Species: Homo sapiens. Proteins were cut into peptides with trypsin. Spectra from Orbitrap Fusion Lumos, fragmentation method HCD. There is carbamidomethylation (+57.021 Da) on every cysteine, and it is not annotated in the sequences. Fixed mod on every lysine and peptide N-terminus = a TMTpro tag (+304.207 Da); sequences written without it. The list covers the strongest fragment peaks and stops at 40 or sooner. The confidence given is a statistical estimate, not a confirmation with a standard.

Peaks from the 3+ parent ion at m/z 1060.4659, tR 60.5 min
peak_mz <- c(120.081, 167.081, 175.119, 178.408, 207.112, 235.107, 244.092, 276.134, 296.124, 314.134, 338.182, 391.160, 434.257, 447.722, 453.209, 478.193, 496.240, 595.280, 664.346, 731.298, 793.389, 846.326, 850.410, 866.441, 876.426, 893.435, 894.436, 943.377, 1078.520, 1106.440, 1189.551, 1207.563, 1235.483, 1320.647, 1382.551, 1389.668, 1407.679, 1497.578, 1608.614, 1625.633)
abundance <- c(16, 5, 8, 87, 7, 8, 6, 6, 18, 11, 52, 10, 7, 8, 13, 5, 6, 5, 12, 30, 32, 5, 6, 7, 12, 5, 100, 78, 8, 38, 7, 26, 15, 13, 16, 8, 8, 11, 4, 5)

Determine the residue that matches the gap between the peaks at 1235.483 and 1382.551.
They sit 147.068 apart, and that matches phenylalanine (F) (residue mass 147.068).

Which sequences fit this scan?
ETEETPSELSFQDFEYPDYDDYR - confident, 99%

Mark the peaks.
175.119 y1, 338.182 y2, 453.209 y3, 731.298 y5, 846.326 y6, 943.377 y7, 1106.440 y8, 1235.483 y9, 1382.551 y10, 1497.578 y11, 1625.633 y12, 434.257 b1, 664.346 b3, 793.389 b4, 894.436 b5, 1078.520 b7, 1207.563 b8, 1320.647 b9, 1407.679 b10, 1608.614 y12-17, 876.426 b5-18, 1189.551 b8-18, 1389.668 b10-18, 866.441 a5, 207.112 int. SF-28, 235.107 int. SF, 244.092 int. QD, 276.134 int. FQ, 296.124 int. PSE-18, 314.134 int. PSE, 391.160 int. FQD, 478.193 int. SFQD, 120.081 imm. F

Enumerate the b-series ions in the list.
b1, b3, b4, b5, b7, b8, b9 and b10.